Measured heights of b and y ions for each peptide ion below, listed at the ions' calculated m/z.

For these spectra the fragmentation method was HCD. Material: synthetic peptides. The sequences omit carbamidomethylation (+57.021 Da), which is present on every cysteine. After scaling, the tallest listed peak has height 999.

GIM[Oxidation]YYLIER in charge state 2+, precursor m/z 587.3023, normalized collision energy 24
171.113 [196] <b2>
175.119 [64] <y1>
304.162 [147] <y2>
318.148 [550] <b3>
417.246 [196] <y3>
481.212 [76] <b4>
502.250 [886] <y7(2+)>
530.330 [348] <y4>
558.792 [59] <y8(2+)>
644.275 [77] <b5>
693.393 [547] <y5>
757.359 [55] <b6>
856.456 [999] <y6>
870.443 [28] <b7>
999.486 [5] <b8>
1003.492 [488] <y7>

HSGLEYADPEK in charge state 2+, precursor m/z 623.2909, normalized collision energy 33
147.113 [250] <y1>
225.098 [349] <b2>
276.155 [95] <y2>
282.120 [39] <b3>
373.208 [999] <y3>
379.677 [19] <b7(2+)>
395.204 [79] <b4>
488.235 [82] <y4>
524.246 [135] <b5>
559.272 [50] <y5>
687.310 [64] <b6>
722.336 [66] <y6>
758.347 [62] <b7>
851.378 [67] <y7>
873.374 [361] <b8>
964.462 [20] <y8>
1021.484 [133] <y9>
1099.469 [38] <b10>
1108.516 [172] <y10>

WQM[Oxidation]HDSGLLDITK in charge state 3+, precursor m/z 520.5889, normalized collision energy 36
147.113 [885] <y1>
248.160 [999] <y2>
361.245 [434] <y3>
476.271 [406] <y4>
549.793 [169] <y10(2+)>
589.356 [414] <y5>
623.311 [116] <y11(2+)>
759.461 [220] <y7>
846.493 [220] <y8>
961.520 [226] <y9>
1098.579 [98] <y10>

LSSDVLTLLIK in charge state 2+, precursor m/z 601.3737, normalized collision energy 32
147.113 [182] <y1>
201.123 [622] <b2>
260.197 [158] <y2>
288.155 [12] <b3>
373.281 [179] <y3>
400.286 [12] <y7(2+)>
403.182 [154] <b4>
486.365 [132] <y4>
502.251 [79] <b5>
587.413 [407] <y5>
615.335 [13] <b6>
700.497 [778] <y6>
716.383 [47] <b7>
799.565 [296] <y7>
829.467 [78] <b8>
914.592 [292] <y8>
942.551 [44] <b9>
1001.624 [999] <y9>
1088.656 [697] <y10>

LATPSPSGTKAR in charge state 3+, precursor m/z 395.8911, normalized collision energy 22
175.119 [48] <y1>
185.128 [406] <b2>
286.176 [114] <b3>
358.706 [303] <y7(2+)>
402.222 [251] <y8(2+)>
450.749 [999] <y9(2+)>
501.272 [929] <y10(2+)>
536.791 [326] <y11(2+)>
716.405 [139] <y7>

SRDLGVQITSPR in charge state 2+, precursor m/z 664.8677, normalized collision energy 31
175.119 [957] <y1>
244.140 [382] <b2>
272.172 [478] <y2>
359.167 [805] <b3>
359.204 [174] <y3>
378.704 [104] <b7(2+)>
460.251 [414] <y4>
472.251 [113] <b4>
485.769 [118] <b9(2+)>
529.273 [106] <b5>
529.285 [106] <b10(2+)>
543.301 [168] <y10(2+)>
573.336 [333] <y5>
621.352 [112] <y11(2+)>
628.341 [360] <b6>
701.394 [812] <y6>
756.400 [540] <b7>
800.462 [272] <y7>
857.484 [956] <y8>
869.484 [314] <b8>
970.568 [965] <y9>
1057.564 [637] <b10>
1085.595 [999] <y10>
1154.616 [89] <b11>

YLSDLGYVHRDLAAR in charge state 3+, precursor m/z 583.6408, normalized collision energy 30
175.119 [25] <y1>
246.156 [1] <y2>
277.155 [77] <b2>
317.193 [2] <y3>
351.206 [6] <y6(2+)>
364.187 [8] <b3>
419.736 [14] <y7(2+)>
430.277 [44] <y4>
469.270 [14] <y8(2+)>
479.214 [9] <b4>
545.304 [5] <y5>
550.802 [20] <y9(2+)>
579.312 [139] <y10(2+)>
635.854 [261] <y11(2+)>
693.368 [102] <y12(2+)>
736.884 [999] <y13(2+)>
752.383 [3] <b13(2+)>
793.426 [147] <y14(2+)>
838.464 [17] <y7>

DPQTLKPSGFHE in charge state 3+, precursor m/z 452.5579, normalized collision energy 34
148.060 [999] <y1>
213.087 [169] <b2>
285.119 [647] <y2>
337.151 [500] <y6(2+)>
341.146 [76] <b3>
401.198 [241] <y7(2+)>
434.232 [29] <b8(2+)>
442.193 [68] <b4>
489.209 [123] <y4>
508.264 [182] <y9(2+)>
555.277 [123] <b5>
576.241 [257] <y5>
673.294 [903] <y6>
801.389 [82] <y7>

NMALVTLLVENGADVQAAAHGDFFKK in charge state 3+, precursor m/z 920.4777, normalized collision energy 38
147.113 [147] <y1>
246.091 [925] <b2>
275.208 [74] <y2>
317.128 [999] <b3>
430.212 [151] <b4>
569.345 [78] <y4>
630.328 [79] <b6>
684.372 [49] <y5>
741.393 [162] <y6>
743.412 [42] <b7>
878.452 [180] <y7>
949.489 [123] <y8>
1020.526 [88] <y9>
1091.563 [139] <y10>
1219.622 [42] <y11>
1318.690 [67] <y12>
1433.717 [47] <y13>
1561.776 [44] <y15>

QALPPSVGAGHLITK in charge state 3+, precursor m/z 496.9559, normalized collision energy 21
147.113 [240] <y1>
248.160 [195] <y2>
313.187 [68] <b3>
334.708 [75] <y6(2+)>
370.227 [141] <y7(2+)>
398.737 [706] <y8(2+)>
410.240 [314] <b4>
448.272 [170] <y9(2+)>
508.270 [179] <b11(2+)>
540.314 [999] <y11(2+)>
564.812 [168] <b12(2+)>
594.325 [513] <b6>
621.354 [179] <b13(2+)>
668.409 [344] <y6>
671.878 [97] <b14(2+)>
739.446 [133] <y7>
750.414 [157] <b8>
796.468 [650] <y8>

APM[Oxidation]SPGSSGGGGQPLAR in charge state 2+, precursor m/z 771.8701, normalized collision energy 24
169.097 [72] <b2>
175.119 [124] <y1>
246.156 [62] <y2>
316.133 [103] <b3>
403.165 [620] <b4>
456.293 [299] <y4>
557.239 [53] <b6>
570.791 [490] <y13(2+)>
614.307 [180] <y14(2+)>
641.373 [45] <y6>
644.271 [78] <b7>
687.825 [308] <y15(2+)>
698.394 [58] <y7>
731.303 [51] <b8>
736.352 [963] <y16(2+)>
755.416 [76] <y8>
812.437 [216] <y9>
899.469 [192] <y10>
986.501 [87] <y11>
1043.523 [107] <y12>
1087.447 [151] <b13>
1140.576 [999] <y13>
1227.608 [423] <y14>
1297.584 [33] <b15>
1368.621 [50] <b16>
1374.643 [126] <y15>